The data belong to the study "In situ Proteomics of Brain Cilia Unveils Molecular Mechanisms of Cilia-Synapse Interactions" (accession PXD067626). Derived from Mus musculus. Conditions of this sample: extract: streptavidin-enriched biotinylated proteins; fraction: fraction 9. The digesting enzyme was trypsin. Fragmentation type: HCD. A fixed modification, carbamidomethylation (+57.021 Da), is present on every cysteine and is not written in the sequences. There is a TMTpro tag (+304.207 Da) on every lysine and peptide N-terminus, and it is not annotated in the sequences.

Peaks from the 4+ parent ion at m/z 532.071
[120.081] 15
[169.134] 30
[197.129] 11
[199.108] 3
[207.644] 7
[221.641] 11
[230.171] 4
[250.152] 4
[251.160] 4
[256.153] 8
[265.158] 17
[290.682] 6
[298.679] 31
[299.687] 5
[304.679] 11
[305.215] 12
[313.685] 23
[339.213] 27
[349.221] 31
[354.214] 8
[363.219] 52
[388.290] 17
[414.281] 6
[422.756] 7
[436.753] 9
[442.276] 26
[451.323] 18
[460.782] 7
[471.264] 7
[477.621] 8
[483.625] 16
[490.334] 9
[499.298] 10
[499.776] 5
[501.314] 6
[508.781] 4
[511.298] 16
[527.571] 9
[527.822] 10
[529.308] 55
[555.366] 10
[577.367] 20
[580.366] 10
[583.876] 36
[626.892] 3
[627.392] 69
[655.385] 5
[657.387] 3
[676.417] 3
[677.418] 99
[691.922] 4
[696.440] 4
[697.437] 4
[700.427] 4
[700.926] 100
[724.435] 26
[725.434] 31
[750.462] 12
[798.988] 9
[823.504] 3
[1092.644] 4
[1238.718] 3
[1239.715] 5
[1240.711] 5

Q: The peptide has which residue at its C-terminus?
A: Lysine, K.

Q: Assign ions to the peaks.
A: 451.323 (y1) | 580.366 (y2) | 677.418 (y3) | 339.213 (y3^2+) | 555.366 (y4^2+) | 583.876 (y5^2+) | 627.392 (y6^2+) | 700.926 (y7^2+) | 750.462 (y8^2+) | 798.988 (y9^2+) | 442.276 (b1) | 221.641 (b1^2+) | 529.308 (b2) | 265.158 (b2^2+) | 313.685 (b3^2+) | 725.434 (b4) | 363.219 (b4^2+) | 436.753 (b5^2+) | 508.781 (b7^2+) | 483.625 (b8^3+) | 691.922 (y7-H2O^2+) | 511.298 (b2-H2O) | 256.153 (b2-H2O^2+) | 304.679 (b3-H2O^2+) | 354.214 (b4-H2O^2+) | 471.264 (b6-H2O^2+) | 499.776 (b7-H2O^2+) | 414.281 (a1) | 501.314 (a2) | 697.437 (a4) | 527.571 (precursor-H2O^4+) | 527.822 (precursor-NH3^4+) | 169.134 (PV-CO internal) | 197.129 (PV internal) | 490.334 (GK internal) | 577.367 (SGK internal) | 724.435 (FSGK internal) | 120.081 (immonium F) | 305.215 (intact tag)

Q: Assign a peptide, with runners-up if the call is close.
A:
  HSPVFSGKPEK (very high)

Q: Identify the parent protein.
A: Ankyrin-2 (Ank2, Q8C8R3), residues 1827 to 1837.

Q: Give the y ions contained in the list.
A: y1, y2, y3, y4, y5, y6, y7, y8 and y9.

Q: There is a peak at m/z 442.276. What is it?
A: The peak at m/z 442.276 is b1: the first residue (H), charge 1+.

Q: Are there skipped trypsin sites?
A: The peptide contains none.